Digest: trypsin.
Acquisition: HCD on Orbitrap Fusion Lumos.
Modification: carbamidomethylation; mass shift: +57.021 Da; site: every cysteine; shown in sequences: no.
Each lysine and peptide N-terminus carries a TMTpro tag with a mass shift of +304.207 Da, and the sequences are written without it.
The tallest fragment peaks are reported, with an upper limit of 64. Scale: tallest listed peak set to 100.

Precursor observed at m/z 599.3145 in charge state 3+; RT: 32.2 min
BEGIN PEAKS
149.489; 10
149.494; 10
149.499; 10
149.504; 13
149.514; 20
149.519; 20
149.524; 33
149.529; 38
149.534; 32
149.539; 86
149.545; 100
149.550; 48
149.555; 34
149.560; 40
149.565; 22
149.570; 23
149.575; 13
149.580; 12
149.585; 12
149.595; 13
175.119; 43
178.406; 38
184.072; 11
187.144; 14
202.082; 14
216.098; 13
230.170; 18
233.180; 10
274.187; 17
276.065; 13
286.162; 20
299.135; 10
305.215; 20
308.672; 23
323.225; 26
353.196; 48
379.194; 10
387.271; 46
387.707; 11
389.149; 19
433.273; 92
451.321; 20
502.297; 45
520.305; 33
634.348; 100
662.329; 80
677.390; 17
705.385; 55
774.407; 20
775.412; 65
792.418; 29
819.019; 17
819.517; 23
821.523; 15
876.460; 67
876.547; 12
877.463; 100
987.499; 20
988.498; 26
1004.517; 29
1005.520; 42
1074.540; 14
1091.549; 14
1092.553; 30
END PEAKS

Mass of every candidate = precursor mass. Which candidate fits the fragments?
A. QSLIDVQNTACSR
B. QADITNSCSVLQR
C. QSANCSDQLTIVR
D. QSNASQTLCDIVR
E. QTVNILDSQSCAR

Choice D (QSNASQTLCDIVR). The number of matched b and y ions is 3 for A, 2 for B, 7 for C, 14 for D and 2 for E.

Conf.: almost certain, 99%
Assigned peaks: y1 175.119, y2 274.187, whole tag 305.215, y3 387.271, int(LCD) 389.149, b1 433.273, y4 502.297, b2 520.305, b3 634.348, y5 662.329, a4 677.390, b4 705.385, b5-18 774.407, y6 775.412, b5 792.418, y7 876.460, y8-17 987.499, y8 1004.517, y9 1091.549